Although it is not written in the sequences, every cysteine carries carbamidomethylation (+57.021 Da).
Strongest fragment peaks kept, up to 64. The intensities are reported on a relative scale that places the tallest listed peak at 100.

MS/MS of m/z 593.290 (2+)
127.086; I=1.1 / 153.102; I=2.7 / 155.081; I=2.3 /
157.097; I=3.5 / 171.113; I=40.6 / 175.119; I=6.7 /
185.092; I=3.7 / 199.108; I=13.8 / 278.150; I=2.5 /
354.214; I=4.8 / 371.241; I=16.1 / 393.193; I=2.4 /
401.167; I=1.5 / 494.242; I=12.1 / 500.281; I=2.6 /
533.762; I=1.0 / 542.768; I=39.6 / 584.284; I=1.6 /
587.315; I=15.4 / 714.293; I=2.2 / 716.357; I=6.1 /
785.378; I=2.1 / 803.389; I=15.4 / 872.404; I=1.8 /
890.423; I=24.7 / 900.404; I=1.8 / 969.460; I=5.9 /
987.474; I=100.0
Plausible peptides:
- TPPSSESEPVR: 99%
Mods: none
Chemical formula: C49H80N14O20
Matched intensity: 97%
Backbone bonds with an ion: 9 of 10
Protein: Hematopoietic lineage cell-specific protein (HCLS1, P14317)
Location: 308-318
Measured neutral mass: 1184.565 Da
Order not fixed by the main ion series: P9-V10
Fragment annotation: y1 (175.119) | y3 (371.241) | y4 (500.281) | y5 (587.315) | y6 (716.357) | y7 (803.389) | y8 (890.423) | y9 (987.474) | y9^2 (494.242) | y10^2 (542.768) | b2 (199.108) | y3-NH3 (354.214) | y7-H2O (785.378) | y7-H2O^2 (393.193) | y8-H2O (872.404) | y9-H2O (969.460) | y10-H2O^2 (533.762) | b3-H2O (278.150) | a2 (171.113) | precursor-H2O^2 (584.284) | int PS-CO (157.097) | int PS (185.092) | int PSSE (401.167)

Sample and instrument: Sample from Homo sapiens. These are HCD spectra.